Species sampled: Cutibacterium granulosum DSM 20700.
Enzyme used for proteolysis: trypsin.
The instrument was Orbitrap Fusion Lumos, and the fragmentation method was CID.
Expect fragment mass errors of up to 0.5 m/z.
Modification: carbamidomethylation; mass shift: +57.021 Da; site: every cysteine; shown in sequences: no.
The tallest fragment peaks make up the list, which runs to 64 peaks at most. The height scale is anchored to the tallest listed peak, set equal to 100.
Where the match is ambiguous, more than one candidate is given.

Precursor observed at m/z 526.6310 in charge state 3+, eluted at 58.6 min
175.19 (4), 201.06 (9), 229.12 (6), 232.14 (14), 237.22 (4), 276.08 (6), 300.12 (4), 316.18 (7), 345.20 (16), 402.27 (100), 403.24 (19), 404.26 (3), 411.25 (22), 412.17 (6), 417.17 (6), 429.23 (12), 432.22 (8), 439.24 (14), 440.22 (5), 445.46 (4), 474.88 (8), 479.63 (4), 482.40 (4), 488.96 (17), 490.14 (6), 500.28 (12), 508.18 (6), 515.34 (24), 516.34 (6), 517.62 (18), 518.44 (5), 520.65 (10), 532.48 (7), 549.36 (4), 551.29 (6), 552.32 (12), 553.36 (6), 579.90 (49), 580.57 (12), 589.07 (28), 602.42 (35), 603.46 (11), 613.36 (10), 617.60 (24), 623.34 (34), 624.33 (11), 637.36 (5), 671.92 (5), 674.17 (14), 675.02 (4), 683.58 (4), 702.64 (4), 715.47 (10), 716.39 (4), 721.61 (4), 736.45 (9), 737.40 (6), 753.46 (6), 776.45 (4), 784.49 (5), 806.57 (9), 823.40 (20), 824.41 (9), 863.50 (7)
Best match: QAHDVAAGLLSLGLGR (prob. 99%)
Monoisotopic mass: 1576.8685 Da
Bond coverage: 8 of 15
Order not shown by the fragments: Q1-V5, A6-L9
Fragment assignments: y1 = 175.19 | y2 = 232.14 | y3 = 345.20 | y4 = 402.27 | y5 = 515.34 | y6 = 602.42 | y7 = 715.47 | b5 = 551.29 | b9 = 863.50 | b9++ = 432.22 | b10++ = 488.96 | b11++ = 532.48 | b12++ = 589.07 | b13++ = 617.60 | b14++ = 674.17 | b12-H2O++ = 579.90 | prec-H2O+++ = 520.65 | y4 M+1 = 403.24 | y5 M+1 = 516.34 | y6 M+1 = 603.46